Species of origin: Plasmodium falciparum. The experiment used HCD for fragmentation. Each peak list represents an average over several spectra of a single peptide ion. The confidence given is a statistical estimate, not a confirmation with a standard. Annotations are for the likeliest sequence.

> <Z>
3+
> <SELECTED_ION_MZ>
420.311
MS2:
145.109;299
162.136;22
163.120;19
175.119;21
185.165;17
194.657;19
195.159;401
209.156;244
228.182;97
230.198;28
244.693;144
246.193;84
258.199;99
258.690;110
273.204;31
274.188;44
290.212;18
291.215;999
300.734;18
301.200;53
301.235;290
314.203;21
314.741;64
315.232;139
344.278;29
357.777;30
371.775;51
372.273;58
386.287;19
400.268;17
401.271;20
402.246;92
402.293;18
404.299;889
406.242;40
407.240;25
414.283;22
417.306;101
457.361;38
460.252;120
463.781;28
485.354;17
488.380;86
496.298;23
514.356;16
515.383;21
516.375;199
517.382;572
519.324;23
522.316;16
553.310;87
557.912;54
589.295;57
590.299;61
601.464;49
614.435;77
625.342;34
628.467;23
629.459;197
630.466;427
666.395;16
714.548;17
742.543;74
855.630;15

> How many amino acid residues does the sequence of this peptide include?
7 residues.

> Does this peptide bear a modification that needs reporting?
Yes, it bears an iTRAQ 4-plex tag on the N-terminus, an iTRAQ 4-plex tag on K1 and an iTRAQ 4-plex tag on K7.

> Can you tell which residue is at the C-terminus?
It is lysine (K).

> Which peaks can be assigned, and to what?
291.215 y1 | 404.299 y2 | 517.382 y3 | 630.466 y4 | 417.306 b1 | 209.156 b1++ | 516.375 b2 | 258.690 b2++ | 629.459 b3 | 315.232 b3++ | 742.543 b4 | 371.775 b4++ | 855.630 b5 | 273.204 y1-H2O | 274.188 y1-NH3 | 386.287 y2-H2O | 488.380 a2 | 601.464 a3 | 714.548 a4 | 145.109 intact tag

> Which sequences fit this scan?
[iTRAQ4plex]-K[iTRAQ4plex]VLLIIK[iTRAQ4plex]
ID confidence: very high
Competing matches: nothing close

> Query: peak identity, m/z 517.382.
m/z 517.382 corresponds to y3, i.e. the last 3 residues (IIK), charge 1+.